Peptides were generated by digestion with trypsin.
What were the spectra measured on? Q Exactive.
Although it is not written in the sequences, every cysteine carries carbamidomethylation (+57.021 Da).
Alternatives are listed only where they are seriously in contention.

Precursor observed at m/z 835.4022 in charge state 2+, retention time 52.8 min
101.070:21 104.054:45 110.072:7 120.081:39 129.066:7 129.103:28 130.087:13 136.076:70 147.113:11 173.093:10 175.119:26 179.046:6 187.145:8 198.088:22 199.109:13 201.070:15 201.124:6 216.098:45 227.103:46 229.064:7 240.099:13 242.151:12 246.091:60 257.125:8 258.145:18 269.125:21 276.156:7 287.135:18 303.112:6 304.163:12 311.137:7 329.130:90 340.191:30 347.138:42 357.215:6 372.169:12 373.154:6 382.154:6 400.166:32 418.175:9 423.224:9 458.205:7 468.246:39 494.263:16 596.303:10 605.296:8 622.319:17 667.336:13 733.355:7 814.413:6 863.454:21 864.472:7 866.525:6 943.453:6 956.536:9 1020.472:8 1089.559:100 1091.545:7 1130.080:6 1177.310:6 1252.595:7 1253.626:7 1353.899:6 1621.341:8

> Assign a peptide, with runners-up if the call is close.
* MNTAYPELQQAFEK | 99%

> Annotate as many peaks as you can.
101.070  Q immonium
104.054  M immonium
120.081  F immonium
129.103  y1-H2O
130.087  y1-NH3
136.076  Y immonium
147.113  y1
173.093  int(TA)
198.088  int(NT-H2O)
199.109  int(PE-CO)
216.098  int(NT)
227.103  int(PE)
229.064  b2-NH3
242.151  int(LQ)
246.091  b2
257.125  int(QQ)
258.145  y2-H2O
269.125  int(NTA-H2O)
276.156  y2
287.135  int(NTA)
329.130  b3-H2O
347.138  b3
400.166  b4-H2O
418.175  b4
423.224  y3
468.246  int(PELQ)
494.263  y4
596.303  int(PELQQ)
605.296  y5-NH3
622.319  y5
733.355  y6-NH3
863.454  y7
1089.559  y9

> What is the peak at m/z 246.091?
m/z 246.091: b2, the first 2 residues (MN), charge 1+.

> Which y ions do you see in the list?
y1, y2, y3, y4, y5, y7 and y9.

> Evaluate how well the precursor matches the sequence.
The error is +4.8 ppm, given a calculated m/z of 835.3982.

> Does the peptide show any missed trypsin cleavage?
It has none.